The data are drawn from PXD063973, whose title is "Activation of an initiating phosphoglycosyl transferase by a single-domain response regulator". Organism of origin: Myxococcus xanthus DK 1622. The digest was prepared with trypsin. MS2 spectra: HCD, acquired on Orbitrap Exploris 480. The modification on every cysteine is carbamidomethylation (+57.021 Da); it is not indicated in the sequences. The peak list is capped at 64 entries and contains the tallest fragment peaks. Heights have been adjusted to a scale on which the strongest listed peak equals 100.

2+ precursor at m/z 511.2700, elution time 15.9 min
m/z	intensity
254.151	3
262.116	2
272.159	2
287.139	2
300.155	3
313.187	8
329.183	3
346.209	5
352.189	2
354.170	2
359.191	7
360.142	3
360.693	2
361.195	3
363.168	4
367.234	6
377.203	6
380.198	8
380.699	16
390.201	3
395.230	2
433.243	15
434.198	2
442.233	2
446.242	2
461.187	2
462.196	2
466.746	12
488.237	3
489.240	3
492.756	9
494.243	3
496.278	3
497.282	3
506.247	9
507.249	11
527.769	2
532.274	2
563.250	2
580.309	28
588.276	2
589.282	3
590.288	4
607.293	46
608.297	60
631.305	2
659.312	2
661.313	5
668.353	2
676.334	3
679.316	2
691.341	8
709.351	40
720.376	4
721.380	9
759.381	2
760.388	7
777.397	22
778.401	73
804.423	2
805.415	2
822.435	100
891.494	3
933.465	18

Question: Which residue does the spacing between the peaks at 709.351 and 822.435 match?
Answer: Observed difference: 113.084. Matching residue: leucine or isoleucine (L/I). Residue mass: 113.084.

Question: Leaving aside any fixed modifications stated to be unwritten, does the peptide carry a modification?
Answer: The answer is no.

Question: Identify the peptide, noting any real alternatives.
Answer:
- AQLEFSQAK (secure)

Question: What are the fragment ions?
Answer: 313.187 -> b(3); 329.183 -> y(3)-17; 346.209 -> y(3); 363.168 -> int. FSQ; 390.201 -> int. LEF; 433.243 -> y(4); 442.233 -> b(4); 466.746 -> y(8)-18^2; 580.309 -> y(5); 659.312 -> b(6)-17; 676.334 -> b(6); 691.341 -> y(6)-18; 709.351 -> y(6); 804.423 -> y(7)-18; 805.415 -> y(7)-17; 822.435 -> y(7); 933.465 -> y(8)-17
Likely co-fragmented peptide: ELGLTEETK (2+), giving 300.155 -> b(3); 377.203 -> y(3); 506.247 -> y(4); 607.293 -> y(5); 720.376 -> y(6); 777.397 -> y(7)